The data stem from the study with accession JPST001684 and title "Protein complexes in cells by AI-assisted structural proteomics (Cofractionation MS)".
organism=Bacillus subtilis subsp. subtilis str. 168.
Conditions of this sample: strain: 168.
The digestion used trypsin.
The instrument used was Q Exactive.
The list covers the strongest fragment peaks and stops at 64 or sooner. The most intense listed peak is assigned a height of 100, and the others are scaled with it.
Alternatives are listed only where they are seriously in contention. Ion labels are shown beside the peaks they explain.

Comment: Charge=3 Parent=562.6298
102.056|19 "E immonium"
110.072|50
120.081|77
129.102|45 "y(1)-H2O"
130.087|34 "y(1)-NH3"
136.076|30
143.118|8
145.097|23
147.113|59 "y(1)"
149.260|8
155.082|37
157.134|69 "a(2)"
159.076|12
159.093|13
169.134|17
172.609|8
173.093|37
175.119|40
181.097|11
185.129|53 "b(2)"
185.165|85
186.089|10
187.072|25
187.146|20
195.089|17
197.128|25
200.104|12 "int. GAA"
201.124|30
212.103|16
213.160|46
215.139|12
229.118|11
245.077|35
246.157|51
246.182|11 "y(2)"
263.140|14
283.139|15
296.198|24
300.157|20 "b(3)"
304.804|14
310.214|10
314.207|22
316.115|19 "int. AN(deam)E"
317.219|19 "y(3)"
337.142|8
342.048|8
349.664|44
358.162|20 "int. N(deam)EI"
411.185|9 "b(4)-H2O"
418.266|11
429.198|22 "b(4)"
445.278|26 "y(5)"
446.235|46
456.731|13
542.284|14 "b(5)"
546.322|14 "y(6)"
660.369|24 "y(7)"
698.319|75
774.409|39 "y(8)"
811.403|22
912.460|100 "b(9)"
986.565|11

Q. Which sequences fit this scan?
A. LAN(deam)EILDAANNTGAAVK
Est. probability: 99%

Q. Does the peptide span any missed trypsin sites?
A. Count: 0.

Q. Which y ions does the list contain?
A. y1, y2, y3, y5, y6, y7 and y8.

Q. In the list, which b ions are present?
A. b2, b3, b4, b5 and b9.